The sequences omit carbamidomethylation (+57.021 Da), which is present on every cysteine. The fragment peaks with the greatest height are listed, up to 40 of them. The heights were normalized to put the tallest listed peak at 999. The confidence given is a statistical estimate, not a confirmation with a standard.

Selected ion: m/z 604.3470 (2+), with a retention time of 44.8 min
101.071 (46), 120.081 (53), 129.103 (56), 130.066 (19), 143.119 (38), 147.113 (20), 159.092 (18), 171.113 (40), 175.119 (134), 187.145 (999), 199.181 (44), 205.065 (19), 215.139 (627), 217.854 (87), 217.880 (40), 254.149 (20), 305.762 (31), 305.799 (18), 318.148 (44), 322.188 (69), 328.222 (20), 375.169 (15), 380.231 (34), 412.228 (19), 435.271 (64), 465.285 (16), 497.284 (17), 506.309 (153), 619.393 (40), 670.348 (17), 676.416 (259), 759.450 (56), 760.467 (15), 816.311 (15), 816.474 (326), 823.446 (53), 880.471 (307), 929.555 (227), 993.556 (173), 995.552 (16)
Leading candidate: TLLGM(+15.99)GLALFR
Reliability: secure
PTMs: oxidation on M5
Formula: C55H94N14O14S
Mass error: -0.0 ppm
Intensity explained: 89%
Backbone bonds with an ion: 9 of 10
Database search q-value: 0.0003
Protein match: Serum paraoxonase/arylesterase 1 (PON1, P27169)
Position in protein: 8-18
Observed mass: 1206.679 Da
Termini: one end was not made by the enzyme
Order taken from the database: T1-L2
Ions assigned: 120.081 immonium F | 143.119 int LG-28 | 171.113 int LG | 175.119 y1 | 187.145 a2 | 205.065 int GM(+15.99) | 215.139 b2 | 318.148 int LGM(+15.99) | 322.188 y2 | 328.222 b3 | 375.169 int LGM(+15.99)G | 380.231 y7-64^2 | 412.228 y7^2 | 435.271 y3 | 465.285 y9-64^2 | 497.284 y9^2 | 506.309 y4 | 619.393 y5 | 676.416 y6 | 759.450 y7-64 | 816.474 y8-64 | 823.446 y7 | 880.471 y8 | 929.555 y9-64 | 993.556 y9

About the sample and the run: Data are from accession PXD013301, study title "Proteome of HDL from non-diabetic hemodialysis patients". Source species: Homo sapiens. The sample: material: HDL from plasma; clinical group: hemodialysis, non-diabetic. enzyme=trypsin. Run on Q Exactive.